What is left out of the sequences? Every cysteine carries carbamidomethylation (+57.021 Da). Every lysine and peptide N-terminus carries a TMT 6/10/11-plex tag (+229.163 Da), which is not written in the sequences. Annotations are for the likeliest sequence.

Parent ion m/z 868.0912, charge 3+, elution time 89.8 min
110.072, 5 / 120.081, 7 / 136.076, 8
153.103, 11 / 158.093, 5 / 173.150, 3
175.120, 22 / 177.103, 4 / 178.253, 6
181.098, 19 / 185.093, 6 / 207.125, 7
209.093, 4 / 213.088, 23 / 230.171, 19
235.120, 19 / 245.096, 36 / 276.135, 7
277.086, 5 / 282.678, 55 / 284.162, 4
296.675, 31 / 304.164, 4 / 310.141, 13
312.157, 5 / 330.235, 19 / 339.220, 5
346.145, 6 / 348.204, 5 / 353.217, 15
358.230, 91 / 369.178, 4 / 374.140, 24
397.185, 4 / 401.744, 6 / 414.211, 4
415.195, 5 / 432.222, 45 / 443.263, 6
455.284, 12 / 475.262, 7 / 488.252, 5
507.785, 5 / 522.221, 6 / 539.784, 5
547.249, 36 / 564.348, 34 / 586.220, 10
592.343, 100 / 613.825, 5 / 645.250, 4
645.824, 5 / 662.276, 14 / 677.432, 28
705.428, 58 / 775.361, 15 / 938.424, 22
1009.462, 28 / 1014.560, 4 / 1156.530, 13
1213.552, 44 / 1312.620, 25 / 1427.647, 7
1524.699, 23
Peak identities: y1 = 175.120, y2 = 304.164, y3 = 432.222, y4 = 547.249, y5 = 662.276, y6 = 775.361, y7 = 938.424, y8 = 1009.462, y9 = 1156.530, y10 = 1213.552, y11 = 1312.620, y12 = 1427.647, y13 = 1524.699, b1 = 358.230, b2 = 455.284, b3 = 592.343, b3 2+ = 296.675, b4 = 705.428, b4 2+ = 353.217, b5 2+ = 401.744, b6 2+ = 475.262, b7 2+ = 539.784, b9 2+ = 645.824, y1-NH3 = 158.093, y3-H2O = 414.211, y3-NH3 = 415.195, y5-NH3 = 645.250, b7-CH4SO = 1014.560, a1 = 330.235, a3 = 564.348, a4 = 677.432, internal-PD-CO = 185.093, internal-PH-CO = 207.125, internal-PD = 213.088, internal-PH = 235.120, internal-PM(+15.99) = 245.096, internal-GFA = 276.135, internal-M(+15.99)E = 277.086, internal-PDV = 312.157, internal-PHL = 348.204, internal-PDVG = 369.178, internal-PM(+15.99)E = 374.140, internal-PM(+15.99)EPD = 586.220, immonium H = 110.072, immonium F = 120.081, immonium Y = 136.076, cleaved tag = 230.171
Peptide matches:
#1 QPHLPM(+15.99)EPDVGFAYIDDQER | near certain, 99%
Modifications: oxidation on M6
Monoisotopic mass: 2601.2372 Da
Backbone bonds with an ion: 19 of 19
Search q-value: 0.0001
Taxon: Desulfitobacterium hafniense
Residues the ladder does not order: none

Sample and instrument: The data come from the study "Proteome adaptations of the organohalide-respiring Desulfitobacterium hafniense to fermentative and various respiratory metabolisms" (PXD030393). organism=Desulfitobacterium hafniense DCB-2. Sample details: strain: DCB-2; material: cells; extract: OFF-Gel peptide fraction; fraction: 01. Digested with trypsin. Instrument: Orbitrap Fusion Lumos; fragmentation: HCD.